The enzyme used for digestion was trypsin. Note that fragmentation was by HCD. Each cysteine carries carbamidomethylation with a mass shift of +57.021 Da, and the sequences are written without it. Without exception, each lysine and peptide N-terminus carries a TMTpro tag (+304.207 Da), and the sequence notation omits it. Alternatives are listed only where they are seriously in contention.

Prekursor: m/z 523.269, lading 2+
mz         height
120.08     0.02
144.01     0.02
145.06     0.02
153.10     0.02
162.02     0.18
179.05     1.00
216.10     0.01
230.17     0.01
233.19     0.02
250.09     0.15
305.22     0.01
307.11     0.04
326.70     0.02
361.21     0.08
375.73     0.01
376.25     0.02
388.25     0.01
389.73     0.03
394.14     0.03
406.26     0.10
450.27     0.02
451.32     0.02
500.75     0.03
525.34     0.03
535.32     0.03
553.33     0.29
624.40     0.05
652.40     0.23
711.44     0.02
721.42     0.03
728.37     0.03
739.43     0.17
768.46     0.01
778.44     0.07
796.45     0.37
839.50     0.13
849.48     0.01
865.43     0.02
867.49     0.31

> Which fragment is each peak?
179.05: y1, 250.09: y2, 307.11: y3, 394.14: y4, 406.26: b1, 553.33: b2, 652.40: b3, 739.43: b4, 796.45: b5, 867.49: b6, 535.32: b2-H2O, 721.42: b4-H2O, 778.44: b5-H2O, 849.48: b6-H2O, 525.34: a2, 624.40: a3, 711.44: a4, 768.46: a5, 839.50: a6, 145.06: internal SG, 216.10: internal SGA, 120.08: immonium F, 305.22: intact tag

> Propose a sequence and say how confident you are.
TFVSGAC
Reliability: almost certain